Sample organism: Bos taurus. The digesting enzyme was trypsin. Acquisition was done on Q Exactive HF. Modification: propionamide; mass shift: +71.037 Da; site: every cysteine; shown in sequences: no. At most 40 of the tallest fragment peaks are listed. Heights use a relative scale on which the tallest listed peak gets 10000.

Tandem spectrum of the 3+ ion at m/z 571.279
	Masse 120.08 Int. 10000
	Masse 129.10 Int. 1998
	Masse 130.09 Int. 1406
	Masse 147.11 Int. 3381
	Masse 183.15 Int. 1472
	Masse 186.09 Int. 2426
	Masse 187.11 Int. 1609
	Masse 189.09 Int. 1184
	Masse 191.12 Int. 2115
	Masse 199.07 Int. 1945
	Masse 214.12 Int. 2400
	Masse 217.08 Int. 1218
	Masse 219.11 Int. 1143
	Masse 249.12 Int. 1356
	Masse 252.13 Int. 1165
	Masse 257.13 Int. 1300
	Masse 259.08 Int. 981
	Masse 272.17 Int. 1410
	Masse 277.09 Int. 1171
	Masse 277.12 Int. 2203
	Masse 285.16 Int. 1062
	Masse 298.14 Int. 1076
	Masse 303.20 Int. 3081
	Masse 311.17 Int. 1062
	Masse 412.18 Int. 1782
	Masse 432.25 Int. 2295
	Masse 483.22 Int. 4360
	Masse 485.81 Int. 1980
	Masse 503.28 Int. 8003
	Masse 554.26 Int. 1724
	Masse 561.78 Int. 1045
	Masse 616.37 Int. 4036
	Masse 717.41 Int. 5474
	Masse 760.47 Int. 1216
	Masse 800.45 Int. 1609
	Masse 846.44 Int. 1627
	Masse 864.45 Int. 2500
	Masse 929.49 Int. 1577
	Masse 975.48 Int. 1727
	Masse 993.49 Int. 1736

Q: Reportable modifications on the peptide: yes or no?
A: Yes, the peptide carries oxidation on M9.

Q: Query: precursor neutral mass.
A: (m/z − 1.00728) × 3 = 1710.815 Da.

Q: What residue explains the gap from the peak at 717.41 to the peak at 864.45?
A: A gap of 147.04 fits methionine (M) with oxidation, residue mass 147.04.

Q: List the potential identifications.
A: ESVNAAFEM[Oxidation]TLAEGVK
Est. probability: 0.99

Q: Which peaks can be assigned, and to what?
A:
  147.11 y1
  303.20 y3
  432.25 y4
  503.28 y5
  616.37 y6
  717.41 y7
  864.45 y8
  993.49 y9
  217.08 b2
  129.10 y1-H2O
  130.09 y1-NH3
  800.45 y8-CH4SO
  846.44 y8-H2O
  929.49 y9-CH4SO
  975.48 y9-H2O
  561.78 y10-H2O++
  199.07 b2-H2O
  298.14 b3-H2O
  412.18 b4-H2O
  483.22 b5-H2O
  554.26 b6-H2O
  189.09 a2
  186.09 int. NA
  187.11 int. SV
  191.12 int. AF-CO
  214.12 int. VN
  219.11 int. AF
  249.12 int. FE-CO
  257.13 int. NAA
  259.08 int. EM[Oxidation]-H2O
  277.09 int. EM[Oxidation]
  277.12 int. FE
  285.16 int. VNA
  120.08 imm. F

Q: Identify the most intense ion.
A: The identity of the m/z 120.08 peak is imm. F: the immonium ion of phenylalanine.

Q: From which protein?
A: Enoyl-CoA hydratase, mitochondrial (ECHS1, Q58DM8), residues 242 to 257 (shared; other genes: 1).

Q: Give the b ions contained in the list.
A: b2.